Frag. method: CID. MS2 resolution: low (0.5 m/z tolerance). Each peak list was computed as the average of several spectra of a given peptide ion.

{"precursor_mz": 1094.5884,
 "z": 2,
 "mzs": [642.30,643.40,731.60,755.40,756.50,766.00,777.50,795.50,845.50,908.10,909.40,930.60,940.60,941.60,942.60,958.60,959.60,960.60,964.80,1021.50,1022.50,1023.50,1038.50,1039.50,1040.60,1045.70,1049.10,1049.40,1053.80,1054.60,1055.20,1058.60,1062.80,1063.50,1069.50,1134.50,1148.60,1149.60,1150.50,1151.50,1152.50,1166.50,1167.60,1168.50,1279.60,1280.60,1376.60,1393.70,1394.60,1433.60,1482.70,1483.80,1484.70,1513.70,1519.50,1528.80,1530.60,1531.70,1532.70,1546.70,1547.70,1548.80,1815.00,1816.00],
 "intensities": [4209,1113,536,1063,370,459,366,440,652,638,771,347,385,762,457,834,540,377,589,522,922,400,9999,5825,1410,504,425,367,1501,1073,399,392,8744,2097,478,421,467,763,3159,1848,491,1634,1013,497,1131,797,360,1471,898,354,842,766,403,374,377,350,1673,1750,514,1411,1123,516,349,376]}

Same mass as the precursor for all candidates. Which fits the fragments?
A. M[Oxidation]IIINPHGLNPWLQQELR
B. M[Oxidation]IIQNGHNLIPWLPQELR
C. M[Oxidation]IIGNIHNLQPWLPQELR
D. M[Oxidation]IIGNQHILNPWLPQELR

Best fit: C
Matching b and y ions: 5 for A, 12 for B, 19 for C and 12 for D.

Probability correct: 99%
Explained peaks: y5 (642.30); y5 isotope (643.40); y6 (755.40); y6 isotope (756.50); y12++ (766.00); y15++ (908.10); b8 (909.40); y8-NH3 (1021.50); b9 (1022.50); b9 isotope (1023.50); y8 (1038.50); y8 isotope (1039.50); y9-H2O (1148.60); y9-NH3 (1149.60); b10 (1150.50); b10 isotope (1151.50); y9 (1166.50); y9 isotope (1167.60); y10 (1279.60); y10 isotope (1280.60); y11-NH3 (1376.60); y11 (1393.70); y11 isotope (1394.60); b12 (1433.60); y12-NH3 (1513.70); b13-H2O (1528.80); y12 (1530.60); y12 isotope (1531.70); b13 (1546.70); b13 isotope (1547.70); y15 (1815.00); y15 isotope (1816.00)